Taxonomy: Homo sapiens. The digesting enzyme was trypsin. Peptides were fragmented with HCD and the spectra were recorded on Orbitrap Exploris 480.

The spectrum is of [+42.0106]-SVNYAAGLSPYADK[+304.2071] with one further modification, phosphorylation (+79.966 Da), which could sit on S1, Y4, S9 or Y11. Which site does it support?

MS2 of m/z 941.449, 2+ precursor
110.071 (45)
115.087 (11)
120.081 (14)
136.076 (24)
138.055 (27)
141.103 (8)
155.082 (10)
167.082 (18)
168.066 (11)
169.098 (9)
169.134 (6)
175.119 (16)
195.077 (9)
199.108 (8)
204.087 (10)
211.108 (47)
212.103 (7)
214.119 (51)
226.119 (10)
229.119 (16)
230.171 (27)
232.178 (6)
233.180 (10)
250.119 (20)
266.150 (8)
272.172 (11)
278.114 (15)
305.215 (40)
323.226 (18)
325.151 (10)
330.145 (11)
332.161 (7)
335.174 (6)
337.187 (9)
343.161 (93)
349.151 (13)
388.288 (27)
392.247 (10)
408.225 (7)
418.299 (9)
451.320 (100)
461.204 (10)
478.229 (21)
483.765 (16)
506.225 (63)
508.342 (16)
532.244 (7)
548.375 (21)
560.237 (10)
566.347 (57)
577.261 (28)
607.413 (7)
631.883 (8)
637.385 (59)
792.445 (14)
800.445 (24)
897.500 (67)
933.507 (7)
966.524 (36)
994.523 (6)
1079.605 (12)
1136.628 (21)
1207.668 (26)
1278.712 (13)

The modified residue is S9: [+42.0106]-SVNYAAGLS[+79.9663]PYADK[+304.2071]. S9, not Y11, is consistent with y4 at 800.445 and y5 at 897.500. Take b4 at 506.225 and b5 at 577.261: this evidence fits S9 and not Y4. The modification must be on S9, not on S1, to fit b3 at 343.161, b4 at 506.225 and b5 at 577.261.

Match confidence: 0.99
Matched peaks:
- Y immonium, 136.08
- b2-H2O, 211.11
- internal VN, 214.12
- b2, 229.12
- internal NY-CO, 250.12
- internal NY, 278.11
- tag ion, 305.22
- b3-H2O, 325.15
- internal PYA, 332.16
- b3, 343.16
- internal NYA, 349.15
- y1, 451.32
- a4, 478.23
- b4, 506.23
- b5-NH3, 560.24
- y2, 566.35
- b5, 577.26
- y3, 637.39
- y4, 800.45
- y5, 897.50
- y6-H3PO4, 966.52
- y7-H3PO4, 1079.61
- y8-H3PO4, 1136.63
- y9-H3PO4, 1207.67
- y10-H3PO4, 1278.71